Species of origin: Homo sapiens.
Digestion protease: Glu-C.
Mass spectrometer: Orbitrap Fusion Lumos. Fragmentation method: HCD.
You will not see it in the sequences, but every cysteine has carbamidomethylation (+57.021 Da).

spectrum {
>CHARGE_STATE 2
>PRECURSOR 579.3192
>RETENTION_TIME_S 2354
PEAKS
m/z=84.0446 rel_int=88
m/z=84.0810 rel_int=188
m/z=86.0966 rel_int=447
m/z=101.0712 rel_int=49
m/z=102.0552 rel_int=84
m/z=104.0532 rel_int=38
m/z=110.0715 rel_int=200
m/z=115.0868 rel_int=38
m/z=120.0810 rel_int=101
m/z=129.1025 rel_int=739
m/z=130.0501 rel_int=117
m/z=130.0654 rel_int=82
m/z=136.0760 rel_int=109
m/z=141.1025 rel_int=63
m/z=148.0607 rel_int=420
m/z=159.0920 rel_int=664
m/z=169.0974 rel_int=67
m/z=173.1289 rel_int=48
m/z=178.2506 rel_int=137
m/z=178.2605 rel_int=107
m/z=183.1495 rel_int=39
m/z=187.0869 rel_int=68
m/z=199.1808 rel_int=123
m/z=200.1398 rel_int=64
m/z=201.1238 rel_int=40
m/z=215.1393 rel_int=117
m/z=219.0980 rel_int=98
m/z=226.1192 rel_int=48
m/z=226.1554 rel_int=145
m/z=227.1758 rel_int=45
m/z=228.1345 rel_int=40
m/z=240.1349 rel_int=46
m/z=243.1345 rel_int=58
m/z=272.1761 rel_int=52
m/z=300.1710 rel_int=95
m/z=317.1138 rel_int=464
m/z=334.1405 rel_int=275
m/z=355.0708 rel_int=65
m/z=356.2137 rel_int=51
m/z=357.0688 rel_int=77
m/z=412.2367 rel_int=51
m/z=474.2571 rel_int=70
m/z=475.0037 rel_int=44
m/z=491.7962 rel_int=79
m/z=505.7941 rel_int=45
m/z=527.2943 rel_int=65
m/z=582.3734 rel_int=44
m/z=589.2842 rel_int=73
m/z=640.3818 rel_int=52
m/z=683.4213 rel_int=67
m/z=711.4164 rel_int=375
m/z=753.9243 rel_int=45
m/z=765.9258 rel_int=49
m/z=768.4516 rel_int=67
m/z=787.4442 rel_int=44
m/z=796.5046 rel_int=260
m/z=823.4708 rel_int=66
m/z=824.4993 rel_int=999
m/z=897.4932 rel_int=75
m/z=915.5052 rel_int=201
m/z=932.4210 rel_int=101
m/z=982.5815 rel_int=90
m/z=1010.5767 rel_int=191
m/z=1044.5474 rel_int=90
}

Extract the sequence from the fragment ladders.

Precursor neutral mass is 1156.624 Da (m/z 579.3192, charge state 2+).

The y series is read from the C-terminus and starts from water plus a proton (19.018):
y1 148.0607: +129.0429 = E
y2 334.1405: +186.0798 = W
y? 787.4442: +453.3037 = unidentified residues
y? 915.5052: +128.0610 = Q
y? 1044.5474: +129.0422 = E
Intact peptide (MH+) less the final y ion: 113.08 = L/I

b-ion series, N-terminus onward, starting at 1.007 (a proton):
b2 243.1345: +242.1272 = a gap that fits E + L/I, or K + N (order open)
b4 527.2943: +284.1598 = a gap that fits Q + R (order open)
b5 640.3818: +113.0875 = L/I
b6 711.4164: +71.0346 = A
b7 824.4993: +113.0829 = L/I
b8 1010.5767: +186.0774 = W
MH+ less water exceeds the last b ion by 129.04, corresponding to E

Joining the ladders at b 527.2943 and y 787.4442: 156.10 = R

Assigned peptide IEQRLALWE, theoretical mass 1156.624 Da. The ladders do not distinguish L from I.

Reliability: near certain, 99%
Peak annotations:
- 824.4993: b7
- 159.0920: imm W
- 86.0966: imm L/I
- 148.0607: y1
- 711.4164: b6
- 334.1405: y2
- 796.5046: a7
- 915.5052: y7
- 1010.5767: b8
- 130.0501: y1-H2O
- 215.1393: a2
- 300.1710: internal LW
- 1044.5474: y8
- 982.5815: a8
- 84.0446: imm E-H2O
- 102.0552: imm E
- 897.4932: y7-H2O
- 683.4213: a6
- 527.2943: b4
- 243.1345: b2
- 640.3818: b5
- 272.1761: internal LW-CO
- 356.2137: b6^2
- 101.0712: imm Q
- 505.7941: b8^2
- 787.4442: y6